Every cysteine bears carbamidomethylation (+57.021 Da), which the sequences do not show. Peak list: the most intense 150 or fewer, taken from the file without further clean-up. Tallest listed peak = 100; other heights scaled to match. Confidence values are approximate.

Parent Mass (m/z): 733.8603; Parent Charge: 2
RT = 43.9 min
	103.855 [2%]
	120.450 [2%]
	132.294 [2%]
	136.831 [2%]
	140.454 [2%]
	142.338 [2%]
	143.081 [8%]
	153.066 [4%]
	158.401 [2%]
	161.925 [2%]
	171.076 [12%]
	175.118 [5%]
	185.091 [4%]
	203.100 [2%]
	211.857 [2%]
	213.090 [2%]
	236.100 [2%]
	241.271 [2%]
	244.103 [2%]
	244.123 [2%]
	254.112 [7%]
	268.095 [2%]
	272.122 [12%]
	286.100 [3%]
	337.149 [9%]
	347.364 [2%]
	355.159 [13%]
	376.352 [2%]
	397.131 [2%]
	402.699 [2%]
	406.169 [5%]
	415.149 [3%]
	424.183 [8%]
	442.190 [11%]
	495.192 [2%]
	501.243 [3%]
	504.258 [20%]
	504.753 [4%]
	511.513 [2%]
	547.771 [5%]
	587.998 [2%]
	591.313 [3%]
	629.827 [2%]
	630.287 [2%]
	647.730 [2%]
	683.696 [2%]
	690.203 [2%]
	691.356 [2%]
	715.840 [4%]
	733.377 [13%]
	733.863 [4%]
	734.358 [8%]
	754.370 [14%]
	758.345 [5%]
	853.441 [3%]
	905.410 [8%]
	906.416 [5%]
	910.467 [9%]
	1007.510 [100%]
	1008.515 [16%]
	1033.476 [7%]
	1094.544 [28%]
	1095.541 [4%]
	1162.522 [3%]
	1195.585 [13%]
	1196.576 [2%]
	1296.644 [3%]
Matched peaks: 175.118 [y1+] | 591.313 [y5+] | 754.370 [y6+] | 853.441 [y7+] | 910.467 [y8+] | 1007.510 [y9+] | 504.258 [y9++] | 1094.544 [y10+] | 547.771 [y10++] | 1195.585 [y11+] | 1296.644 [y12+] | 171.076 [b2+] | 272.122 [b3+] | 153.066 [b2-H2O+] | 254.112 [b3-H2O+] | 355.159 [b4-H2O+] | 442.190 [b5-H2O+] | 143.081 [a2+] | 185.091 [internal SP] | 203.100 [internal TT] | 1008.515 [y9+ M+1] | 1095.541 [y10+ M+1]
Sequence: [Acetyl]-GATTSPGVYELSSR
Confidence: 0.99
PTMs: acetylation on the N-terminus
Molecular formula: C62H99N17O24
Calculated monoisotopic mass: 1465.7049 Da
Matched intensity: 67%
Bonds covered: 9 of 13
Protein: IgGFc-binding protein (FCGBP, Q9Y6R7)
Position in protein: 5251-5264
Organism: Homo sapiens
Order not shown by the fragments: G1-A2, E10-S13

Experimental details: Species sampled: Homo sapiens. The proteins had been digested by trypsin. The technique used to fragment the peptides was HCD.